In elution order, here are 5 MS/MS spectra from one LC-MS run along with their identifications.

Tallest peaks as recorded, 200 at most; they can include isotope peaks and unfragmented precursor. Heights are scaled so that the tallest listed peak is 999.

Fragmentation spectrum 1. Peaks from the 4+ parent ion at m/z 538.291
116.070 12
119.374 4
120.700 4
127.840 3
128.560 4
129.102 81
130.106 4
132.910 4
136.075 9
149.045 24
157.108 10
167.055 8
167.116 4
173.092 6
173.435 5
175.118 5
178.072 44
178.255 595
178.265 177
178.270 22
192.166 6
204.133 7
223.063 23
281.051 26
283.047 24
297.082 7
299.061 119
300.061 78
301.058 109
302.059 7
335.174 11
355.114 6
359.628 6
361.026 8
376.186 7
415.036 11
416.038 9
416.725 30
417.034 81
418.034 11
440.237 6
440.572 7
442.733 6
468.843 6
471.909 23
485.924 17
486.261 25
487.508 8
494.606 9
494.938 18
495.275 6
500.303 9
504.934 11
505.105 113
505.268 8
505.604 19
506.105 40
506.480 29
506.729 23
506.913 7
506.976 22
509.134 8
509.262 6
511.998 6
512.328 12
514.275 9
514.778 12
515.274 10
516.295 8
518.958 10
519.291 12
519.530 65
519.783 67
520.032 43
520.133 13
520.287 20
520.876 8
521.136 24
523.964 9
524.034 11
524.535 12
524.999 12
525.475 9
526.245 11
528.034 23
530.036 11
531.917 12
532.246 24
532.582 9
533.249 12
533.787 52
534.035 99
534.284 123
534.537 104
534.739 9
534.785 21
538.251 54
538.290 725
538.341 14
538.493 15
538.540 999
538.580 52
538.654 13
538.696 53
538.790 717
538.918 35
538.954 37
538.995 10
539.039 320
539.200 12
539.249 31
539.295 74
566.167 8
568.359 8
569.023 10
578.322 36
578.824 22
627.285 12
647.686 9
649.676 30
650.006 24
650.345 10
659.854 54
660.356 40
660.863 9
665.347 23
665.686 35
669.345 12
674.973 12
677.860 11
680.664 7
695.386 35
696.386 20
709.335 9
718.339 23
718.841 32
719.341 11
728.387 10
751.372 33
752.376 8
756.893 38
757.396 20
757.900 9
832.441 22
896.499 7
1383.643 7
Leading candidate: RPPTSVGHYKMVKHRGDKG (99%)
Molecular formula: C93H152N32O25S
Calculated monoisotopic mass: 2149.1327 Da
From protein: Beta-1,4-galactosyltransferase 3 (B4GALT3, O60512)
Protein's organism: Homo sapiens
Fragment matches: y2 = 204.133, y4 = 376.186, y6 = 669.345, y6++ = 335.174, y8 = 896.499, y9++ = 514.275, y10++ = 578.322, y11++ = 659.854, y11+++ = 440.237, y12++ = 728.387, y12+++ = 485.924, y13++ = 756.893, y13+++ = 504.934, y18+++ = 665.347, b7 = 695.386, b8 = 832.441, b8++ = 416.725, b13+++ = 494.606, b17+++ = 649.676, precursor-H2O++++ = 533.787, precursor-NH3++++ = 534.035, precursor++++ = 538.290, immonium Y = 136.075, y11+++ isotope = 440.572, y12+++ isotope = 486.261, y13+++ isotope = 505.268, precursor-NH3++++ isotope = 534.284, precursor-NH3++++ 2nd isotope = 534.537, precursor-NH3++++ 3rd isotope = 534.785, precursor++++ isotope = 538.540, y10++ isotope = 578.824, b17+++ isotope = 650.006, b17+++ 2nd isotope = 650.345, y11++ isotope = 660.356, y11++ 2nd isotope = 660.863, y18+++ isotope = 665.686, b7 isotope = 696.386, y13++ isotope = 757.396, y13++ 2nd isotope = 757.900

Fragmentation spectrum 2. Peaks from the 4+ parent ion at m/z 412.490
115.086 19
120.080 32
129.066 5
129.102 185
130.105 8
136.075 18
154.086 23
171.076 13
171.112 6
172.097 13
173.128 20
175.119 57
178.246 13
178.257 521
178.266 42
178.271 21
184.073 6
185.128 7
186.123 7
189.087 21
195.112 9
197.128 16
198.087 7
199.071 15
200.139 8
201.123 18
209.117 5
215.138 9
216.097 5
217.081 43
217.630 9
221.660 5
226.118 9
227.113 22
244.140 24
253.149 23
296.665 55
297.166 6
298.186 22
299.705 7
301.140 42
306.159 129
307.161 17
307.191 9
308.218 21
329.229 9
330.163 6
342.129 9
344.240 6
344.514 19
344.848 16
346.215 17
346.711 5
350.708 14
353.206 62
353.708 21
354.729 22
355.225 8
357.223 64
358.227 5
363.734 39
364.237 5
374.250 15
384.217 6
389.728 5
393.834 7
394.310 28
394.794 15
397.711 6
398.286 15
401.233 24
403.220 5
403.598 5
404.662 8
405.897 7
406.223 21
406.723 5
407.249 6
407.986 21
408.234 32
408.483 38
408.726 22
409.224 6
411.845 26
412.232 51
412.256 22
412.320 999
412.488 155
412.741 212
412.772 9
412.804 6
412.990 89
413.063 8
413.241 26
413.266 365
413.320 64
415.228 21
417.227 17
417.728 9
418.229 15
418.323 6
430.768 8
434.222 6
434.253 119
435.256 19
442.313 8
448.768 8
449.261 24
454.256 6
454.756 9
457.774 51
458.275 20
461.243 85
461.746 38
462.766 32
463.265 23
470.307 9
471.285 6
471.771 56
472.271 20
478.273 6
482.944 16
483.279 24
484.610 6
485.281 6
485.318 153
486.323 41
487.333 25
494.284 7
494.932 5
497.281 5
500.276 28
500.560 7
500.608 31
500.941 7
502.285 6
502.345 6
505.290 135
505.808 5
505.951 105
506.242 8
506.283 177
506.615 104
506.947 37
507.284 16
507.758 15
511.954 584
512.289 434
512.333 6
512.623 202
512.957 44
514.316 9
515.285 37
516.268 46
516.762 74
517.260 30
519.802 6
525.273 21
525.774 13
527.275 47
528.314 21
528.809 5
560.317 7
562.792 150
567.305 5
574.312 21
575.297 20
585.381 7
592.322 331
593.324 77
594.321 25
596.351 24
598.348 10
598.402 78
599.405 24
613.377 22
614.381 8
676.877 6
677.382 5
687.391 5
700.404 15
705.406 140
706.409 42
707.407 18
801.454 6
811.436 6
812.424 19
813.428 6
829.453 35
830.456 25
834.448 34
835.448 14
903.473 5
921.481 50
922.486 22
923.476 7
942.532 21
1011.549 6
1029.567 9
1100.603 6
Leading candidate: ISRIKQSELSAKMR (99%)
Molecular formula: C69H127N23O21S
Calculated monoisotopic mass: 1645.9298 Da
From protein: Apolipoprotein C-I (APOC1, P02654)
Protein's organism: Homo sapiens
Fragment matches: y1 = 175.119, y2 = 306.159, y3 = 434.253, y3++ = 217.630, y4 = 505.290, y4++ = 253.149, y5 = 592.322, y5++ = 296.665, y6 = 705.406, y6++ = 353.206, y7 = 834.448, y8 = 921.481, y8++ = 461.243, y9++ = 525.273, y12+++ = 482.944, y13+++ = 511.954, y13++++ = 384.217, b2 = 201.123, b3 = 357.223, b4 = 470.307, b5 = 598.402, b5++ = 299.705, b5+++ = 200.139, b6++ = 363.734, b7++ = 407.249, b8 = 942.532, b8++ = 471.771, b9++ = 528.314, y3-NH3 = 417.227, y3-NH3++ = 209.117, y5-H2O = 574.312, y5-NH3 = 575.297, y6-H2O = 687.391, y7-H2O++ = 408.726, y8-H2O = 903.473, y9-H2O++ = 516.268, y9-NH3++ = 516.762, b6-H2O++ = 354.729, b8-H2O++ = 462.766, b9-NH3++ = 519.802, a2 = 173.128, a3 = 329.229, a4 = 442.313, precursor-H2O++++ = 407.986, precursor-NH3++++ = 408.234, precursor++++ = 412.488, int SE-CO = 189.087, int QS-H2O = 198.087, int SE-H2O = 199.071, int QS = 216.097, int SE = 217.081, int SR = 244.140, int SEL = 330.163, int RIK = 398.286, int SRIK = 485.318, y5++ isotope = 297.166, y2 isotope = 307.161, y6++ isotope = 353.708, b3 isotope = 358.227, b6++ isotope = 364.237, precursor-NH3++++ isotope = 408.483, y7-H2O++ isotope = 409.224, precursor++++ isotope = 412.741, precursor++++ 2nd isotope = 412.990, precursor++++ 3rd isotope = 413.241, y3 isotope = 435.256, y8++ isotope = 461.746, b8-H2O++ isotope = 463.265, b8++ isotope = 472.271, y12+++ isotope = 483.279, int SRIK isotope = 486.323, y13+++ isotope = 512.289, y13+++ 2nd isotope = 512.623, y13+++ 3rd isotope = 512.957, y9-NH3++ isotope = 517.260, y9++ isotope = 525.774, y5 isotope = 593.324, b5 isotope = 599.405, y6 isotope = 706.409, y6 2nd isotope = 707.407, y7 isotope = 835.448, y8 isotope = 922.486

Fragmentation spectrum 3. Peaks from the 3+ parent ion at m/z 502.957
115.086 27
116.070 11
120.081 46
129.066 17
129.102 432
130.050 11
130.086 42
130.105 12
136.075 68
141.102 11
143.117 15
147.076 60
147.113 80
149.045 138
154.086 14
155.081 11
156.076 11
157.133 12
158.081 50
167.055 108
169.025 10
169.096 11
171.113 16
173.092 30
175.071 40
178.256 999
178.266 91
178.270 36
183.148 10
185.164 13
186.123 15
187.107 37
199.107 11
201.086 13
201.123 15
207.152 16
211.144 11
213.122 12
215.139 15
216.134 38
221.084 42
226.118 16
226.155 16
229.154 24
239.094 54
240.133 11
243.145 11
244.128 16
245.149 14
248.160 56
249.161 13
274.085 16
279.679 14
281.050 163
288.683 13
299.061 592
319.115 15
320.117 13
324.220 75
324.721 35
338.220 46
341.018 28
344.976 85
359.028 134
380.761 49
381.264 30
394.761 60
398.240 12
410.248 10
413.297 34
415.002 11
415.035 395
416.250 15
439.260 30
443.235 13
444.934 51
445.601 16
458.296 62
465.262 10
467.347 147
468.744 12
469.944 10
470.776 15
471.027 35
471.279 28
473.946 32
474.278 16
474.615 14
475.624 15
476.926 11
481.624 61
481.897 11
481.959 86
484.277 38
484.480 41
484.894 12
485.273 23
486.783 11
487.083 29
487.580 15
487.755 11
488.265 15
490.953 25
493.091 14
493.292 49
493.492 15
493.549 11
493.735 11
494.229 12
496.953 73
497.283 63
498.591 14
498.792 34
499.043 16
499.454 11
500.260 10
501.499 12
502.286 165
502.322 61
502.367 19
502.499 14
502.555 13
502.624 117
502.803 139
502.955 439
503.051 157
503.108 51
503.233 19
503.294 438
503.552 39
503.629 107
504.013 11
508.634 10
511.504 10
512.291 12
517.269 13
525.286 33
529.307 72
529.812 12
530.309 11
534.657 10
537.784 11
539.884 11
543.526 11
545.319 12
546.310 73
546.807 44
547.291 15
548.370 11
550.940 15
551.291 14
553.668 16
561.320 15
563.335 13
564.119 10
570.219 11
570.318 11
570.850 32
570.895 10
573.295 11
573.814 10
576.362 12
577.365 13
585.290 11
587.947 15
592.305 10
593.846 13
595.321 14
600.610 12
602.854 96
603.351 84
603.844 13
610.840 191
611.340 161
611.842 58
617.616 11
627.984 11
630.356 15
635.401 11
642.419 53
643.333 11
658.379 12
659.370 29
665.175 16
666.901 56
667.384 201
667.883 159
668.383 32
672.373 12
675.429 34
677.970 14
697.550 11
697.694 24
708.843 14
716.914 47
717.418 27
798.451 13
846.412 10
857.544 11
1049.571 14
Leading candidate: SSKLSM[Oxidation]SKALPLTK (90%)
Molecular formula: C65H119N17O21S
Calculated monoisotopic mass: 1505.8487 Da
From protein: Polymerase delta-interacting protein 3 (POLDIP3, Q9BY77)
Protein's organism: Homo sapiens
Fragment matches: y1 = 147.113, y2 = 248.160, y4 = 458.296, y6 = 642.419, y8 = 857.544, y10++ = 546.310, y11++ = 602.854, y12++ = 666.901, y12+++ = 444.934, y13+++ = 473.946, b2 = 175.071, b4 = 416.250, b9++ = 468.744, b10 = 1049.571, b10++ = 525.286, b11++ = 573.814, b12++ = 630.356, y1-H2O = 129.102, y1-NH3 = 130.086, y2-NH3++ = 116.070, y11-CH4SO++ = 570.850, y11-H2O++ = 593.846, y12-NH3++ = 658.379, b4-H2O = 398.240, b5-H2O = 485.273, b13-NH3++ = 672.373, a2 = 147.076, precursor-CH4SO+++ = 481.624, precursor-H2O+++ = 496.953, precursor+++ = 502.955, y1-H2O isotope = 130.105, y2 isotope = 249.161, y13+++ isotope = 474.278, y13+++ 2nd isotope = 474.615, precursor-CH4SO+++ isotope = 481.959, precursor-H2O+++ isotope = 497.283, y10++ isotope = 546.807, y11++ isotope = 603.351

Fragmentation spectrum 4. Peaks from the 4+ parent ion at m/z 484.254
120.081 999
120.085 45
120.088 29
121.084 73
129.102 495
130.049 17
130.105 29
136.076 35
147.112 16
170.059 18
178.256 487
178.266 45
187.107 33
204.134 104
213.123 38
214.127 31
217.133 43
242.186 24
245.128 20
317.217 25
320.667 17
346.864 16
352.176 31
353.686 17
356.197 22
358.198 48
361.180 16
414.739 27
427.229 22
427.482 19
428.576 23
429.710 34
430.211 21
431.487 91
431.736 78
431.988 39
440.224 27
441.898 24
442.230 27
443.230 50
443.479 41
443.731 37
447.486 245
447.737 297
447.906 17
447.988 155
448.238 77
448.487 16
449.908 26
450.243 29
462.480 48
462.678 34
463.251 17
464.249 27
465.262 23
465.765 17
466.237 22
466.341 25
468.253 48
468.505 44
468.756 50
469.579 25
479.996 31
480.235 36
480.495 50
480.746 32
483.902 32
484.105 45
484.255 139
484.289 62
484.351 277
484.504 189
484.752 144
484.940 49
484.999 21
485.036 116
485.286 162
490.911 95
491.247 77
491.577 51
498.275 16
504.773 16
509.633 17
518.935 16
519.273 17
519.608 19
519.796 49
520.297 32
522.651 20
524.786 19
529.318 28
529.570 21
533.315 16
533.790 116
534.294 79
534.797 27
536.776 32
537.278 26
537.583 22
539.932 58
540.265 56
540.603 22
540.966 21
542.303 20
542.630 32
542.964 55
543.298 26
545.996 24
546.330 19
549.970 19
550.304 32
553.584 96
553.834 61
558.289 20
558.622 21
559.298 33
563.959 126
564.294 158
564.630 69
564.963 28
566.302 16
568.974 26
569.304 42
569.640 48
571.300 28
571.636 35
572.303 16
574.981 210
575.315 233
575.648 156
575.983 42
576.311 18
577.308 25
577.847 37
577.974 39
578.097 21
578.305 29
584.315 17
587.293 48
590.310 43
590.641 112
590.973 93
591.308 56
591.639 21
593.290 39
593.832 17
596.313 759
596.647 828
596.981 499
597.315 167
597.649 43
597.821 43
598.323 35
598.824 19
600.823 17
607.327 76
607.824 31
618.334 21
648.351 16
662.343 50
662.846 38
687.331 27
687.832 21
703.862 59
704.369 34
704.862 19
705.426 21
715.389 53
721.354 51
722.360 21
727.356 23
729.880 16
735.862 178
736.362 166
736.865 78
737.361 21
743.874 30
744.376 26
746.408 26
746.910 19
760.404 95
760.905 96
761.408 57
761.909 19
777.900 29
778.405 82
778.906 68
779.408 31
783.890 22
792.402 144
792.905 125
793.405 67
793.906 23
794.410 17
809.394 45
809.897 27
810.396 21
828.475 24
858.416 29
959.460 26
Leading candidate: FPGREFKITHQEM[Oxidation]IKG (98%)
Molecular formula: C87H136N24O24S
Calculated monoisotopic mass: 1932.9880 Da
From protein: Methylthioribulose-1-phosphate dehydratase (APIP, Q96GX9)
Protein's organism: Homo sapiens
Fragment matches: y2 = 204.134, y3 = 317.217, y4 = 464.249, y5 = 593.290, y6 = 721.354, y6++ = 361.180, y7 = 858.416, y7++ = 429.710, y8 = 959.460, y8++ = 480.235, y9++ = 536.776, y10++ = 600.823, y11+++ = 449.908, y14+++ = 563.959, y15+++ = 596.313, y15++++ = 447.486, b2 = 245.128, b5 = 587.293, b7++ = 431.736, b10++ = 607.327, b11+++ = 447.906, b13++ = 809.394, b13+++ = 539.932, y2-NH3 = 187.107, y6-H2O++ = 352.176, y7-CH4SO = 794.410, y8-CH4SO++ = 448.238, y9-CH4SO++ = 504.773, y12-H2O++ = 729.880, b12-NH3++ = 727.356, a2 = 217.133, a5 = 559.298, precursor-CH4SO++++ = 468.253, precursor-NH3++++ = 479.996, precursor++++ = 484.255, int PGRE = 440.224, int PGREFK = 715.389, immonium F = 120.081, immonium F isotope = 121.084, y7++ isotope = 430.211, y15++++ isotope = 447.737, y15++++ 2nd isotope = 447.988, y11+++ isotope = 450.243, precursor-CH4SO++++ isotope = 468.505, precursor-CH4SO++++ 2nd isotope = 468.756, precursor++++ isotope = 484.504, precursor++++ 2nd isotope = 484.752, precursor++++ 3rd isotope = 484.999, y9++ isotope = 537.278, b13+++ isotope = 540.265, b13+++ 2nd isotope = 540.603, y14+++ isotope = 564.294, y14+++ 2nd isotope = 564.630, y14+++ 3rd isotope = 564.963, y15+++ isotope = 596.647, y15+++ 2nd isotope = 596.981, y15+++ 3rd isotope = 597.315, b10++ isotope = 607.824, y6 isotope = 722.360, b13++ isotope = 809.897, b13++ 2nd isotope = 810.396

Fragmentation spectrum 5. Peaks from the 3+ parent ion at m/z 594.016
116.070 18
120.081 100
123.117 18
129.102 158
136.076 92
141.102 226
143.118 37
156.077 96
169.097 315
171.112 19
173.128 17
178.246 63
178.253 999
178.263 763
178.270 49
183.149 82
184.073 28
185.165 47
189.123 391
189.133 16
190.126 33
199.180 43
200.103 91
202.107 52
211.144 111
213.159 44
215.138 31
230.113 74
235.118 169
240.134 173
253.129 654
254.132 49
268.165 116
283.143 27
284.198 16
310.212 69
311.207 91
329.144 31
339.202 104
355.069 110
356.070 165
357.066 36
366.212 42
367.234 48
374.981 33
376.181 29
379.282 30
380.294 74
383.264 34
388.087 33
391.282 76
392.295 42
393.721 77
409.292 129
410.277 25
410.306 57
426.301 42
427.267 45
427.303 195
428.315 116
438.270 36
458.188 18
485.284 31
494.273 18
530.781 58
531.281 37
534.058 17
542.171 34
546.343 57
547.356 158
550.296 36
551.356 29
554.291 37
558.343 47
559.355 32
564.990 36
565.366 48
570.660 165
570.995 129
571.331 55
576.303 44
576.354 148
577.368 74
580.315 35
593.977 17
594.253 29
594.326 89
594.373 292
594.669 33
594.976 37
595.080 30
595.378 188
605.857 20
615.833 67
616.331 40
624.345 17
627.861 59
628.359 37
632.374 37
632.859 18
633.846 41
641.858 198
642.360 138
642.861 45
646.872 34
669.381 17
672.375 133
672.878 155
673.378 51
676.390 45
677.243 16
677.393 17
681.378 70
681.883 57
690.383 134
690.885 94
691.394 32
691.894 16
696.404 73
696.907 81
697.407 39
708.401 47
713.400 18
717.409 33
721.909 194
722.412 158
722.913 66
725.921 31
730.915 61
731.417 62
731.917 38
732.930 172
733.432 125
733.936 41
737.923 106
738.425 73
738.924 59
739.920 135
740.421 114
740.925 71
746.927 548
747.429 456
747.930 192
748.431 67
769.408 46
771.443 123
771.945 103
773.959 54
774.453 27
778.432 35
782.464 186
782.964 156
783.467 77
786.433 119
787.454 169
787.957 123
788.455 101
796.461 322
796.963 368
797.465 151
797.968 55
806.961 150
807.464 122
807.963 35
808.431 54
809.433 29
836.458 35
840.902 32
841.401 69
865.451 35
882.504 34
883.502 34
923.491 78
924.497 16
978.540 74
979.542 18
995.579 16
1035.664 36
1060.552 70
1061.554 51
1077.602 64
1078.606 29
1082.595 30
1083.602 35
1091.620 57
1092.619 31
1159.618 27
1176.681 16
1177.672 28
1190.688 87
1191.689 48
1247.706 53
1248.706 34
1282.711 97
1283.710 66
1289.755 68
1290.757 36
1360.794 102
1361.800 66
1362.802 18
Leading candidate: AQEEVKRIQSIPLVIG (90%)
Molecular formula: C79H138N22O24
Calculated monoisotopic mass: 1779.0254 Da
From protein: 26S proteasome regulatory subunit 6B (PSMC4, P43686)
Protein's organism: Homo sapiens
Fragment matches: y2 = 189.123, b2 = 200.103, b3 = 329.144, b4 = 458.188, b9 = 1082.595, b11 = 1282.711, b11++ = 641.858, b12++ = 690.383, b13++ = 746.927, b14++ = 796.461, y2-H2O = 171.112, y4-H2O = 383.264, y14-NH3++ = 782.464, b11-H2O++ = 632.859, b12-H2O++ = 681.378, b13-H2O++ = 737.923, b14-H2O++ = 787.454, y2 isotope = 190.126, b11++ isotope = 642.360, b11++ 2nd isotope = 642.861, b12-H2O++ isotope = 681.883, b12++ isotope = 690.885, b13-H2O++ isotope = 738.425, b13-H2O++ 2nd isotope = 738.924, b13++ isotope = 747.429, b13++ 2nd isotope = 747.930, b13++ 3rd isotope = 748.431, y14-NH3++ isotope = 782.964, y14-NH3++ 2nd isotope = 783.467, b14-H2O++ isotope = 787.957, b14-H2O++ 2nd isotope = 788.455, b14++ isotope = 796.963, b14++ 2nd isotope = 797.465, b14++ 3rd isotope = 797.968, b9 isotope = 1083.602, b11 isotope = 1283.710

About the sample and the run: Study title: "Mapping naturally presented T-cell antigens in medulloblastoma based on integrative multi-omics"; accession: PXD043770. Sampled organism(s): Homo sapiens. There was no protease digestion in this experiment. Fragmentation was carried out by HCD, with Orbitrap Fusion Lumos as the instrument.